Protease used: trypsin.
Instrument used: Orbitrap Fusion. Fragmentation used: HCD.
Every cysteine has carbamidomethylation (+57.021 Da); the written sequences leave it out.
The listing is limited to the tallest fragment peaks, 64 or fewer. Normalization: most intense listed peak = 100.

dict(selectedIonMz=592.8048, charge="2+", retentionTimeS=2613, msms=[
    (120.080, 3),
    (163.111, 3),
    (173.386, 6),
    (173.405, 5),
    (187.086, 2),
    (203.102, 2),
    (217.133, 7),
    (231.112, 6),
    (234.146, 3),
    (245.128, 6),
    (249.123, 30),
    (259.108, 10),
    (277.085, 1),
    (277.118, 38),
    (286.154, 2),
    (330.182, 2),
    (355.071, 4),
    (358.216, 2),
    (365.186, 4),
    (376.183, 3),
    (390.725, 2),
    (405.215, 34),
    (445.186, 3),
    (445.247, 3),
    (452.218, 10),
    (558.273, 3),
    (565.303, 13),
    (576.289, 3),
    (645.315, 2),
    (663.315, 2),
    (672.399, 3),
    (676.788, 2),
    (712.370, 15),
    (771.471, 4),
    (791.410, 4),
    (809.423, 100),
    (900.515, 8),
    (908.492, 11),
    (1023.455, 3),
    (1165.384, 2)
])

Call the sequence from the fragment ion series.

Precursor m/z 592.8048 at 2+ works out to 1183.595 Da neutral mass.

y ladder (C-terminus first), start = water + proton (19.018):
y2 234.146: +215.128 = possibly K + S (order not shown)
y3 365.186: +131.040 = M
y4 452.218: +87.032 = S
y5 565.303: +113.085 = L/I
y6 712.370: +147.067 = F
y7 809.423: +97.053 = P
y8 908.492: +99.069 = V
Beyond the last y ion, up to the whole peptide (MH+): 276.11 = possibly E + F (order not shown)

The b ions, taken from the N-terminus, build up from a proton (1.007):
b2 277.118: +276.111 = possibly E + F (order not shown)
b3 376.183: +99.065 = V

Combined: [276.111 Da]VPFLSM[215.128 Da]. These steps give only the mass of each gap. I and L are not distinguished.

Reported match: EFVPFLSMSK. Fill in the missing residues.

Gap 276.111 -> EF (276.111)
Gap 215.128 -> SK (215.127)
Peptide mass: 1183.595 Da (calculated).

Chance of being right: 99%
Peak labels: y7 (809.423), b2 (277.118), y7²⁺ (405.215), a2 (249.123), y6 (712.370), y5 (565.303), y8 (908.492), y4 (452.218), b2-H2O (259.108), int. PF-CO (217.133), int. PF (245.128), y7-H2O (791.410), y3 (365.186), int. PFLS (445.247), imm. F (120.080), int. PFLSM (576.289), y2 (234.146), b3 (376.183), int. PFLSMS (663.315)